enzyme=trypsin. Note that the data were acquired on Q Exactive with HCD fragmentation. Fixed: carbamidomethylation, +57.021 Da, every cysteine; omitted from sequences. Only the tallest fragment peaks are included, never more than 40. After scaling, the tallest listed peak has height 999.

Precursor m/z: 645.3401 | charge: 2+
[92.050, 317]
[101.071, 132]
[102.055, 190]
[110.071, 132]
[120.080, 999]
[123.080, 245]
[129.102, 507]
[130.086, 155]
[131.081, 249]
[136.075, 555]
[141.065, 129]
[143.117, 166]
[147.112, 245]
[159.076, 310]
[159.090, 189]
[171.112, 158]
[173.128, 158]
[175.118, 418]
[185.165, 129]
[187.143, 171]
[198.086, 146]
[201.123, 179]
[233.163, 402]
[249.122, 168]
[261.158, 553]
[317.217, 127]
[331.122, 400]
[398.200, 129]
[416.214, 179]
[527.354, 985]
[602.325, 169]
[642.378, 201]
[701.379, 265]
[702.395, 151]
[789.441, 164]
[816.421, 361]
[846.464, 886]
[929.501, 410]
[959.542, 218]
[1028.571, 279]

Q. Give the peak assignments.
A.
mz,ion
147.11,y1
317.22,y3
527.35,y5
642.38,y6
789.44,y7
846.46,y8
959.54,y9
159.08,b2
331.12,b4
129.10,y1-H2O
130.09,y1-NH3
141.07,b2-H2O
198.09,b3-H2O
131.08,a2
143.12,internal-IG-CO
171.11,internal-IG
120.08,imm F

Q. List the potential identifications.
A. GTGDIGFDPLGLK
Conf.: secure, 99%
Lower-ranked matches: none

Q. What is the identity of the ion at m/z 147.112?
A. m/z 147.112 is assigned as y1, that is, the last residue (K), charge 1+.